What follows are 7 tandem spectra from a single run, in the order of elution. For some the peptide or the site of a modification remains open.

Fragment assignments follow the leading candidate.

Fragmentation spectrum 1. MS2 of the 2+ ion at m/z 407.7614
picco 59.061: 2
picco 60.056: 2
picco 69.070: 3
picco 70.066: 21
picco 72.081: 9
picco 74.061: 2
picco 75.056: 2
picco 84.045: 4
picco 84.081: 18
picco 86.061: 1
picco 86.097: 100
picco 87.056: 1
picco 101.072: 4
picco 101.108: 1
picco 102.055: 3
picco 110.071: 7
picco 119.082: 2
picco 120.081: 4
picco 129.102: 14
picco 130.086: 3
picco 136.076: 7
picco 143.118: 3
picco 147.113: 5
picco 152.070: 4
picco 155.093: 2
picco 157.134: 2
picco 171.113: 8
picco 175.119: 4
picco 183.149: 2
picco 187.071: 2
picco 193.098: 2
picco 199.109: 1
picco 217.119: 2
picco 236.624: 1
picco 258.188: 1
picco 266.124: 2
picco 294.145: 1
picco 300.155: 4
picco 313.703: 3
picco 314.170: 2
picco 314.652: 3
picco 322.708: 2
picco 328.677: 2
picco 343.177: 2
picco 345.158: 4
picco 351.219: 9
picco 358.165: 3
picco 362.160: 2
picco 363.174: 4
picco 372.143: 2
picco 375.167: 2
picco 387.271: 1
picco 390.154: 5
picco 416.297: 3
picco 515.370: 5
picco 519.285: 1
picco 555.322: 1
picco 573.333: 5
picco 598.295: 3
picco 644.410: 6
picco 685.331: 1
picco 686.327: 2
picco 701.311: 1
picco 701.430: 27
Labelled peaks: 147.113 y1+, 416.297 y3+, 515.370 y4+, 258.188 y4++, 644.410 y5+, 322.708 y5++, 701.430 y6+, 351.219 y6++, 171.113 b2+, 300.155 b3+, 129.102 y1-H2O+, 130.086 y1-NH3+, 313.703 y5-H2O++, 143.118 a2+, 187.071 GE internal, 72.081 immonium V, 84.045 immonium E-H2O, 84.081 immonium K-NH3, 86.097 immonium L/I, 101.108 immonium K, 102.055 immonium E
Peptide: IGEVLRK
Probability correct: 70%
Observed mass: 813.508 Da

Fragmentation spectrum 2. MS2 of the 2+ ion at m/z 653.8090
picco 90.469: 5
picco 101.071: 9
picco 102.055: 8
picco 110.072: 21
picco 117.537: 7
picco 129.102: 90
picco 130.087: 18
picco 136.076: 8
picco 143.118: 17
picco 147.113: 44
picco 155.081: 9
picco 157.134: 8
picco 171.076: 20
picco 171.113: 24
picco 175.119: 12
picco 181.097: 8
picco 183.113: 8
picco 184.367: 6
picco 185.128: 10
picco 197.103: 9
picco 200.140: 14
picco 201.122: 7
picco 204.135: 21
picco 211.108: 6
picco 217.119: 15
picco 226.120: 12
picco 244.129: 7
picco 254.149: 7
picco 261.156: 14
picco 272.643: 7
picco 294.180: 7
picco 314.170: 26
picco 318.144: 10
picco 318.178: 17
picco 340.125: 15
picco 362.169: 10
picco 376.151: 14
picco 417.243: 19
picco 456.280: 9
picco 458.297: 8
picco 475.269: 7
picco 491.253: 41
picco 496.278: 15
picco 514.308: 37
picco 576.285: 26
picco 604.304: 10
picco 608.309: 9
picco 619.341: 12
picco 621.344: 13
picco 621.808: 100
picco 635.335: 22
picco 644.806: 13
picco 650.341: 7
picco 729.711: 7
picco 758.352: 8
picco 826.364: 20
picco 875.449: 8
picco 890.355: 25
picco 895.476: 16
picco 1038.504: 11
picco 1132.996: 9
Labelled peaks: 147.113 y1+, 204.135 y2+, 261.156 y3+, 318.178 y4+, 417.243 y5+, 129.102 y1-H2O+, 130.087 y1-NH3+, 244.129 y3-NH3+, 197.103 b2-NH3+, 826.364 b8-CH4SO+, 621.808 prec-CH4SO++, 644.806 prec-H2O++, 102.055 immonium E
Peptide: GRIEGM(ox)DDVGGGK
Probability correct: 90%
Observed mass: 1305.603 Da

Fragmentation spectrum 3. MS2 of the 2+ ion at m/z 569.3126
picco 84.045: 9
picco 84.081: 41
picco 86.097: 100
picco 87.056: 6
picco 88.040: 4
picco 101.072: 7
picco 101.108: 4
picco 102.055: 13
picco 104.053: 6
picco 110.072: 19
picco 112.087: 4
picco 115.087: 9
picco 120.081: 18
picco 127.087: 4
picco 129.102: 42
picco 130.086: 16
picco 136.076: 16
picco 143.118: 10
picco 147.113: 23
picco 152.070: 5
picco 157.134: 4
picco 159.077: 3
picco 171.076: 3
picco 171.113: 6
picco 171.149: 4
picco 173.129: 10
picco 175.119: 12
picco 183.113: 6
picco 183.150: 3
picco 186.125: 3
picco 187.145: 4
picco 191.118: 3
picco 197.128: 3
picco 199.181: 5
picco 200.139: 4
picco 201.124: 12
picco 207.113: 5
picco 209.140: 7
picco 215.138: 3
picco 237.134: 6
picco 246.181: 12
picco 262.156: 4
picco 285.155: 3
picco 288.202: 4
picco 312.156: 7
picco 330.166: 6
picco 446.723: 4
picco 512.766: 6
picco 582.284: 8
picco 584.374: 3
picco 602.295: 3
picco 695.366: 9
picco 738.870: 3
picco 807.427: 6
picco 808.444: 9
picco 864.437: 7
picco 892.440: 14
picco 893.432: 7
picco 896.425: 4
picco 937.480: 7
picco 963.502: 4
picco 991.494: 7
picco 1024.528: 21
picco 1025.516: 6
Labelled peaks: 147.113 y1+, 695.366 y5+, 808.444 y6+, 1024.528 y8+, 512.766 y8++, 201.124 b2+, 330.166 b3+, 991.494 b8+, 129.102 y1-H2O+, 130.086 y1-NH3+, 183.113 b2-H2O+, 312.156 b3-H2O+, 173.129 a2+, 84.045 immonium E-H2O, 84.081 immonium K-NH3, 86.097 immonium L/I, 101.072 immonium Q, 101.108 immonium K, 102.055 immonium E, 136.076 immonium Y
Peptide: LSEIEYQKK
Probability correct: 65%
Observed mass: 1136.611 Da

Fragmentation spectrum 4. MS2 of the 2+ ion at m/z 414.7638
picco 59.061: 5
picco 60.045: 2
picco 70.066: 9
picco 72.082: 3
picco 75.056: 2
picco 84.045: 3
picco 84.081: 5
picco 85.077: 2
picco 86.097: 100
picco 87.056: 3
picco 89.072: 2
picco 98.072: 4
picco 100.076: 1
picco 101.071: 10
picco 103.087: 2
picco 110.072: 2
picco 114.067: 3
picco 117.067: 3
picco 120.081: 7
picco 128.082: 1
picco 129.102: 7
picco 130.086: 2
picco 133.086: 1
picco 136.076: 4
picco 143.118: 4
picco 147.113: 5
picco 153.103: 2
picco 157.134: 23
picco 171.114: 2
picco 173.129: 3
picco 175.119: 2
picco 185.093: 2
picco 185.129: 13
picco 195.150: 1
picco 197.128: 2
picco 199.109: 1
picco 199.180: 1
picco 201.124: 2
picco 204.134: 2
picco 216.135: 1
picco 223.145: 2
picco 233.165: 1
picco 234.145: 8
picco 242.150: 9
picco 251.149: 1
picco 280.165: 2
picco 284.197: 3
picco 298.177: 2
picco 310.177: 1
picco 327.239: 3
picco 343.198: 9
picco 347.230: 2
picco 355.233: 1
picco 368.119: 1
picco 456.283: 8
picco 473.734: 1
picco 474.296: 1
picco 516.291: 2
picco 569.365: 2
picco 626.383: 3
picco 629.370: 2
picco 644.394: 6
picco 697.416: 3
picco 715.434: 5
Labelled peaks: 147.113 y1+, 474.296 y4+, 171.114 b2+, 242.150 b3+, 355.233 b4+, 129.102 y1-H2O+, 130.086 y1-NH3+, 456.283 y4-H2O+, 569.365 y5-H2O+, 153.103 b2-H2O+, 143.118 a2+, 327.239 a4+, 157.134 AI-CO internal, 185.129 AI internal, 284.197 AIV internal, 72.082 immonium V, 84.081 immonium K-NH3, 86.097 immonium L/I
Peptide: VAAIVDIK
Probability correct: 20%
Close rivals: IPIGTLSK, probability 20%
Another sequence also explains some of the peaks.
Observed mass: 827.513 Da

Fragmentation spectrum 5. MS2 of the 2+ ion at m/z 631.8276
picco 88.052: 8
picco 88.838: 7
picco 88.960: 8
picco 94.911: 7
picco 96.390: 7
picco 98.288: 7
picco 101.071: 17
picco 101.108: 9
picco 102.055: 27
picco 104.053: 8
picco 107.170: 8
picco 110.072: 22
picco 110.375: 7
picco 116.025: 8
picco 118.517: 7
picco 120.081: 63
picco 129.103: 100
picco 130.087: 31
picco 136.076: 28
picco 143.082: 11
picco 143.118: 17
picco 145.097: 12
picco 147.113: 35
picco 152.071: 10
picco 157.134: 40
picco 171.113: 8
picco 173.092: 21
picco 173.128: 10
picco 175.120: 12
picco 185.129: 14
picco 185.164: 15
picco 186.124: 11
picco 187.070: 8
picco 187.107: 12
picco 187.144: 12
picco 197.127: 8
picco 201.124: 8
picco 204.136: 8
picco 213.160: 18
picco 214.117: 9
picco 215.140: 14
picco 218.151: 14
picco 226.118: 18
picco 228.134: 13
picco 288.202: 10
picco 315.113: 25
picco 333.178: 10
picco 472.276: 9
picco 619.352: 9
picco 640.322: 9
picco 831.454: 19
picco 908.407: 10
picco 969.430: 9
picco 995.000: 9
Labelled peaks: none made
Peptide: no confident match
Observed mass: 1261.641 Da

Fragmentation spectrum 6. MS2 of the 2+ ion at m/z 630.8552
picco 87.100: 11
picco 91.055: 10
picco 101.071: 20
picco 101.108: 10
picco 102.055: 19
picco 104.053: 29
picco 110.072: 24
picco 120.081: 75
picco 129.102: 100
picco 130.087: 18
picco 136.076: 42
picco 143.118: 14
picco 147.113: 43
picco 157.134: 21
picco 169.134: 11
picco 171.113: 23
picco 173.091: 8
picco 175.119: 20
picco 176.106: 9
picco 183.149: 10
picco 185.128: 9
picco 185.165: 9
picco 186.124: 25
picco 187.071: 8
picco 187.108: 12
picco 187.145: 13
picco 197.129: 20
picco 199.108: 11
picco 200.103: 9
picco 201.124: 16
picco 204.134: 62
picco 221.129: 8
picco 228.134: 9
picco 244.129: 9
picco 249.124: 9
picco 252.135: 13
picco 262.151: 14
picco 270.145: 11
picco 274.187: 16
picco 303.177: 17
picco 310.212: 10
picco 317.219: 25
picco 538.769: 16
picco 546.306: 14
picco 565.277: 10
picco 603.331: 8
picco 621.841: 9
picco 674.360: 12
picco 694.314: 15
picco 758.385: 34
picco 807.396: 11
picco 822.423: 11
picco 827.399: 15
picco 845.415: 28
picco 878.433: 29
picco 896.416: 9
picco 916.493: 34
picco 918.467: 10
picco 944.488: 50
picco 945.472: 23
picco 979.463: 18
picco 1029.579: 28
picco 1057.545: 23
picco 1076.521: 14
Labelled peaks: 147.113 y1+, 204.134 y2+, 317.219 y3+, 546.306 b4+, 758.385 b6+, 845.415 b7+, 944.488 b8+, 129.102 y1-H2O+, 130.087 y1-NH3+, 186.124 y2-H2O+, 187.108 y2-NH3+, 827.399 b7-H2O+, 916.493 a8+, 621.841 prec-H2O++, 101.108 immonium K, 102.055 immonium E, 120.081 immonium F
Peptide: RLEFPDSVIGK
Probability correct: 90%
Observed mass: 1259.696 Da

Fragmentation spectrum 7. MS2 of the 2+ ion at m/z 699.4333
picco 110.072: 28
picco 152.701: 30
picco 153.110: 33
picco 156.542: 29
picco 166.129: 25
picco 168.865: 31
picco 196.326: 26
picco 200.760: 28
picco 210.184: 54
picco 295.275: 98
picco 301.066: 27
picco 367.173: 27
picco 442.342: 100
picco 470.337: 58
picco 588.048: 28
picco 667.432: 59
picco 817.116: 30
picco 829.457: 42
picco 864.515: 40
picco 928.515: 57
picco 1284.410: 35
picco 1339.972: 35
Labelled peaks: none made
Peptide: none found
Observed mass: 1396.852 Da

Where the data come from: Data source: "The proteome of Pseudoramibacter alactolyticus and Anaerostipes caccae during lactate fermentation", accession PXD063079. Species in the dataset: Anaerostipes caccae and Pseudoramibacter alactolyticus. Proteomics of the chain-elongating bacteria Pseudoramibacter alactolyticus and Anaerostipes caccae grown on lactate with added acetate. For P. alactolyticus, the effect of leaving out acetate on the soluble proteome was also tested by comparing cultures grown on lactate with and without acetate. Cleavage enzyme: trypsin. Instrument: Q Exactive; fragmentation: HCD.